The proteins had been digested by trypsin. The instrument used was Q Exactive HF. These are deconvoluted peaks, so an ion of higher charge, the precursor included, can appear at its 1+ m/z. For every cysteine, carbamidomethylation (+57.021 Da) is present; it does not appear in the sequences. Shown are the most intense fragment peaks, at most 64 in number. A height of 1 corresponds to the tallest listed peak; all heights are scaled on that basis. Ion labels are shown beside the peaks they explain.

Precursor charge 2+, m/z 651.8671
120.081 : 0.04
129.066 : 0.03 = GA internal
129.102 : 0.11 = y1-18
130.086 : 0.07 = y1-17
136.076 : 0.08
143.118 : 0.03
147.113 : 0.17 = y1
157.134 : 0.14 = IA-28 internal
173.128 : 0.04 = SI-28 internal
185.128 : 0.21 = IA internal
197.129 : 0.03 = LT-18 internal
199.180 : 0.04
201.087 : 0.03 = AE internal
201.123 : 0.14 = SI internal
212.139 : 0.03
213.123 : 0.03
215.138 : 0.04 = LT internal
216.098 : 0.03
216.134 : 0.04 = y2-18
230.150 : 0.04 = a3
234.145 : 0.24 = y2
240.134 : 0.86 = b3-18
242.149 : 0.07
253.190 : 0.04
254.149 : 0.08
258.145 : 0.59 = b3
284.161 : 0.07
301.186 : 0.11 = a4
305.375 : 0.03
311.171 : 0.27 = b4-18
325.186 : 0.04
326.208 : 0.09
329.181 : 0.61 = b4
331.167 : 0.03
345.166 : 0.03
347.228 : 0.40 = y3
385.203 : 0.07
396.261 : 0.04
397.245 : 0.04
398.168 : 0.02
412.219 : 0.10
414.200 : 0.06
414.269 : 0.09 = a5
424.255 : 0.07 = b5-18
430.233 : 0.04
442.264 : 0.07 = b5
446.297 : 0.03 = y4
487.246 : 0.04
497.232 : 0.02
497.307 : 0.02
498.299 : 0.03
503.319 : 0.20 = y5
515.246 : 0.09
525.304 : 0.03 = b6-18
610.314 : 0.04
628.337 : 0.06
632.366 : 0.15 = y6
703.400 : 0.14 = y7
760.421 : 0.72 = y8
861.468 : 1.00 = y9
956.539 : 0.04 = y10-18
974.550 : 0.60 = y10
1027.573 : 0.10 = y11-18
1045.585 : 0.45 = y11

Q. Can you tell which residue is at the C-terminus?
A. Lysine, K.

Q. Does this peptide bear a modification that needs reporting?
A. Modifications to report: none.

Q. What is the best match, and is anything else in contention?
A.
- GSIALTGAEGVLSK: confident